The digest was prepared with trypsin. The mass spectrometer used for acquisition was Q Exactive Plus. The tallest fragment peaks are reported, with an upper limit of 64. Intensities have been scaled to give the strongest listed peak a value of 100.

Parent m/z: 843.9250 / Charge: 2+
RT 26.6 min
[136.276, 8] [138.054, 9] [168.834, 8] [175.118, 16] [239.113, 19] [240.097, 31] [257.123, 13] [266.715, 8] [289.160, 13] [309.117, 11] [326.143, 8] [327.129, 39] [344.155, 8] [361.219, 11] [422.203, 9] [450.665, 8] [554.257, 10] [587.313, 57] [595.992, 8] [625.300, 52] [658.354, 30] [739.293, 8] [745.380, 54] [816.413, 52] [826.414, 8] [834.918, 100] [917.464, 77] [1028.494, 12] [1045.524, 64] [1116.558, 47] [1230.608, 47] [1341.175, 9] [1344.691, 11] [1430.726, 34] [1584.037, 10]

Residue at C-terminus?
Arginine [R].

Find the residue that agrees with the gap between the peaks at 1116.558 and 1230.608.
Gap: 114.050 | Match: asparagine (N) | Residue mass: 114.043

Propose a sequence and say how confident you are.
QQSLNAQTASAPESVR, near certain

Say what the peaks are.
y_1 at 175.12; b_2-H2O at 239.11; b_2-NH3 at 240.10; b_2 at 257.12; b_3-H2O at 326.14; b_3-NH3 at 327.13; b_3 at 344.16; y_3 at 361.22; b_5-NH3 at 554.26; y_5 at 587.31; y_6 at 658.35; y_7 at 745.38; y_8 at 816.41; parent-H2O 2+ at 834.92; y_9 at 917.46; y_10-NH3 at 1028.49; y_10 at 1045.52; y_11 at 1116.56; y_12 at 1230.61; y_14 at 1430.73

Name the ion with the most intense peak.
The ion parent-H2O 2+ gives the peak at m/z 834.918; it corresponds to the whole peptide after loss of water.